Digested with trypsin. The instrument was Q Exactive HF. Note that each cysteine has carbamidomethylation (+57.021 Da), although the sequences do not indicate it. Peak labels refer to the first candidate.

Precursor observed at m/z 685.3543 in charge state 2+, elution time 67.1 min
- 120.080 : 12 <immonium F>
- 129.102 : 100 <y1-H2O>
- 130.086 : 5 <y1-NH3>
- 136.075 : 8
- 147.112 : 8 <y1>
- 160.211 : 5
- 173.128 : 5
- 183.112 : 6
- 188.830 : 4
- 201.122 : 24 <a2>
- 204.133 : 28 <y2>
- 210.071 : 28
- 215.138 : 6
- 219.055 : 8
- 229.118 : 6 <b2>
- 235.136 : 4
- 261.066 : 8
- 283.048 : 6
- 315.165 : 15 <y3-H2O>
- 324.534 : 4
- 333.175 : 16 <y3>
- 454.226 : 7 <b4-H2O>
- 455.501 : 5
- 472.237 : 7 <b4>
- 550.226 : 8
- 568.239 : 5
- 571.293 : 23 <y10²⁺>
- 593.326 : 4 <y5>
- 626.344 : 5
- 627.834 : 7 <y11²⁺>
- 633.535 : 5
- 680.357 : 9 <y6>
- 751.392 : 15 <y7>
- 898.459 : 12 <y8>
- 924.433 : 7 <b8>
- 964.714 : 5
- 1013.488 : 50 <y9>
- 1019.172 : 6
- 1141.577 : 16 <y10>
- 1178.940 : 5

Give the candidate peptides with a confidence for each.
DLKDFASFIEGK (secure, 99%)

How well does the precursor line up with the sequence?
From the calculated m/z, 685.3535, an error of +1.1 ppm follows.